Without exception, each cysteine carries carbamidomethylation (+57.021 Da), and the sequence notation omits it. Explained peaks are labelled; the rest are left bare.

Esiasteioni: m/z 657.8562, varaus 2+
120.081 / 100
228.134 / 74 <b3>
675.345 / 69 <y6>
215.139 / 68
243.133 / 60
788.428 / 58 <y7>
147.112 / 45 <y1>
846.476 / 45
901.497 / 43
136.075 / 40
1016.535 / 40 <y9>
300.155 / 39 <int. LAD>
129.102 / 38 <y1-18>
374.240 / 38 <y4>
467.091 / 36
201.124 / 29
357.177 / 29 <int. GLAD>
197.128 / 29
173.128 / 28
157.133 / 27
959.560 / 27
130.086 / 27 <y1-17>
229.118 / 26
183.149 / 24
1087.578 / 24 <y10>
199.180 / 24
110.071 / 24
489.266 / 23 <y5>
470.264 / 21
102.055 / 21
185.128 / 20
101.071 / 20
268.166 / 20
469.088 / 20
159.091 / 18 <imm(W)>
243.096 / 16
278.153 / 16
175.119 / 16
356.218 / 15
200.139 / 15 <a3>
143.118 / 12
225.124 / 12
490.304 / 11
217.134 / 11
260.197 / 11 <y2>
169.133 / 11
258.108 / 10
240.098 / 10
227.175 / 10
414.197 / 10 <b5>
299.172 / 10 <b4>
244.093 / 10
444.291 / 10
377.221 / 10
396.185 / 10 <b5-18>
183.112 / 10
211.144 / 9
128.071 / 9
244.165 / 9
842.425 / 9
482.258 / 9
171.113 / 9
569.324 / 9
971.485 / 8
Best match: GGLADLLWDGGLK, probability 0.99
Modified residues: none | Formula: C60H95N15O18 | Intensity explained: 36% | Backbone bonds with an ion: 9 of 12 | Taxon: Danio rerio

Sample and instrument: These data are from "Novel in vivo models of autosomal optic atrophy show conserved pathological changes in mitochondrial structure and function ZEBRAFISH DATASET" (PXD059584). The origin of the sample is Danio rerio. The digestion used trypsin. These spectra were measured on Q Exactive. Peaks come from MaxQuant's processed lists, in which most multiply charged fragments are given as 1+.